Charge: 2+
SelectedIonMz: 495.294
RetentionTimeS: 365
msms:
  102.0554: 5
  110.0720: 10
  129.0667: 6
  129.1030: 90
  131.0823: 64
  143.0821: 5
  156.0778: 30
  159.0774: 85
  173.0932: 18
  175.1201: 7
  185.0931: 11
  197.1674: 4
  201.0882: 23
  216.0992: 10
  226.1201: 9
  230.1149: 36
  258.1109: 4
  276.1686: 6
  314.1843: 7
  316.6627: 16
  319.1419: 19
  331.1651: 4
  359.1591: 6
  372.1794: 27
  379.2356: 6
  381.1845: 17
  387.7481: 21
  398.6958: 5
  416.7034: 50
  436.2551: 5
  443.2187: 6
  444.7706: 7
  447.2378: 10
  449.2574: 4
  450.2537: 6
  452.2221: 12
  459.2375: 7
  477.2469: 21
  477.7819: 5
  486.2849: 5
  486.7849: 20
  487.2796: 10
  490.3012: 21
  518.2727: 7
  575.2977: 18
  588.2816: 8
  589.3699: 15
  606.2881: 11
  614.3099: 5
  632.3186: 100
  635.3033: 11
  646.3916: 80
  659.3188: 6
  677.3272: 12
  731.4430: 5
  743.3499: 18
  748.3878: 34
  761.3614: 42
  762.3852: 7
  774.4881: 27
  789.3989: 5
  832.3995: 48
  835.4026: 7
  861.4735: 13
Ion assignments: y1 (175.1201), y2 (276.1686), y4 (490.3012), y5 (589.3699), y6 (646.3916), y7 (774.4881), y7^2 (387.7481), y8^2 (444.7706), b2 (216.0992), y7-NH3^2 (379.2356), y8-NH3^2 (436.2551), parent-H2O^2 (486.2849), parent-NH3^2 (486.7849)
Peptide call: TNKGVTLTR (99%)
Modified residues: none | Calculated mass: 988.5665 Da | Share of listed intensity explained: 19% | Cleavages seen: 7 of 8 | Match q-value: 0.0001 | Precursor neutral mass: 988.573 Da

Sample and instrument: The sample comes from Acididesulfobacillus acetoxydans. Protein digestion was performed with trypsin. Fragmentation was carried out by HCD, with Orbitrap Exploris 480 as the instrument.